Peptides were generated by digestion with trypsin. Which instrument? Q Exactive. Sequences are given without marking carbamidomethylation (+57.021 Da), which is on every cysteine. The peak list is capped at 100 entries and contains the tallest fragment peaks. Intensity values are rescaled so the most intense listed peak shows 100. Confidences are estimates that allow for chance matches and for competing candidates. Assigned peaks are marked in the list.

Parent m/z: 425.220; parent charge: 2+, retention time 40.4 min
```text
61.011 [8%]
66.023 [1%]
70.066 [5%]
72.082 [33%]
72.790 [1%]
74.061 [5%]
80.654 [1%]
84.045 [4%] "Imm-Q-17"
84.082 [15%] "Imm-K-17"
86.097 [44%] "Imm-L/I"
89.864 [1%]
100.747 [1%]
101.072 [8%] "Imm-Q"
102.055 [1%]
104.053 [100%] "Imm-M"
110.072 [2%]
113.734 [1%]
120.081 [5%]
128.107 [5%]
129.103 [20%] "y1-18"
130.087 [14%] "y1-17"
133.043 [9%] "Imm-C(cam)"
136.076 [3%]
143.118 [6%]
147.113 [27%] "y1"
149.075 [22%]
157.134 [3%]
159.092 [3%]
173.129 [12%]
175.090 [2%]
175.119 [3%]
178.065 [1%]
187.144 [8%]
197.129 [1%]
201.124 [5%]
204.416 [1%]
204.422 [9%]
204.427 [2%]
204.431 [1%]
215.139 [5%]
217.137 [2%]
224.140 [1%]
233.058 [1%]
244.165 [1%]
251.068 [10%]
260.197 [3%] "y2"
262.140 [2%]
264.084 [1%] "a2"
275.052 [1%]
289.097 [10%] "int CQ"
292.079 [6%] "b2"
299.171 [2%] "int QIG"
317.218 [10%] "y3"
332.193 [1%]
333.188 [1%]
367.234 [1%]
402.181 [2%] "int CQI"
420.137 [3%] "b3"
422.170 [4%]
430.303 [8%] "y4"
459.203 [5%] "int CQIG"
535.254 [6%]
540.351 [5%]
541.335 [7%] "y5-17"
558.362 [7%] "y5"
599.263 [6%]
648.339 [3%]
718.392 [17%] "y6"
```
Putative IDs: {"MCQIGIK": "high, 99%"}
Modifications: only the fixed ones
Molecular formula: C35H64N10O10S2
Calculated mass: 848.4248 Da
Intensity explained: 61%
Backbone bonds with an ion: 6 of 6
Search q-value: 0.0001
Measured neutral mass: 848.425 Da